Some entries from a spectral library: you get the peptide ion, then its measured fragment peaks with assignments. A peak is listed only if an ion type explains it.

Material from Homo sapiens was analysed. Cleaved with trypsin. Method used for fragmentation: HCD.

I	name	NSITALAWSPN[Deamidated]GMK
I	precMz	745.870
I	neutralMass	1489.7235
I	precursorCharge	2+
ProductMz, rel. int., ion
547.256, 100, y5
820.369, 100, y7
891.407, 91, y8
634.288, 71, y6
450.203, 60, y4
315.167, 59, b3
1176.580, 59, y11
1004.494, 48, y9
297.156, 42, b3-H2O
335.176, 29, y3
1075.531, 28, y10
654.352, 28, b7-NH3
202.083, 27, b2
469.238, 25, b5-H2O
583.317, 16, b6-NH3
616.279, 14, y6-H2O
653.365, 14, b7-H2O
487.255, 13, b5
398.204, 12, b4-H2O
582.326, 12, b6-H2O
147.113, 12, y1
215.140, 12, IT internal
600.341, 12, b6
416.215, 12, b4
298.141, 11, b3-NH3
671.372, 11, b7
174.088, 10, a2
802.362, 9, y7-H2O
840.426, 9, b8-NH3
857.455, 8, b8
129.102, 8, y1-H2O
357.213, 8, TALA internal
399.188, 7, b4-NH3
How sure: very high

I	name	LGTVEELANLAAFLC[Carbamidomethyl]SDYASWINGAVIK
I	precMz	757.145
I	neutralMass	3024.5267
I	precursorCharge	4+
ProductMz, rel. int., ion
120.081, 100, immonium F
159.092, 88, immonium W
714.453, 73, y7
601.369, 73, y6
987.565, 58, y9
136.076, 57, immonium Y
927.483, 38, b9
900.532, 34, y8
363.098, 31, C[Carbamidomethyl]SD internal
1058.603, 30, y10
274.121, 27, LC[Carbamidomethyl] internal
1040.568, 24, b10
147.113, 21, y1
260.198, 21, y2
487.325, 20, y5
133.044, 19, immonium C(cam)
910.457, 19, b9-NH3
342.178, 17, NGAV internal
1182.642, 16, b12
219.114, 15, AF internal
1424.734, 14, y13 isotope
243.110, 14, NGA internal
813.437, 13, b8
359.266, 12, y3
1423.721, 12, y13
228.135, 12, NL internal
909.472, 12, b9-H2O
742.398, 11, b7
345.087, 11, C[Carbamidomethyl]SD-H2O internal
476.182, 11, LC[Carbamidomethyl]SD internal
629.315, 11, b6
1111.604, 11, b11
442.258, 11, y8-NH3++
129.103, 10, y1-H2O
1329.705, 9, b13
1221.664, 9, y11
611.310, 8, b6-H2O
248.070, 8, C[Carbamidomethyl]S internal
254.151, 8, b3-H2O
191.119, 8, AF-CO internal
186.088, 8, AN internal
795.432, 8, b8-H2O
130.087, 8, y1-NH3
290.151, 8, AAF internal
1583.770, 8, y14
299.171, 7, LAN internal
421.193, 7, FLC[Carbamidomethyl] internal
724.392, 7, b7-H2O
1336.698, 7, y12
332.197, 6, AFL internal
How sure: very high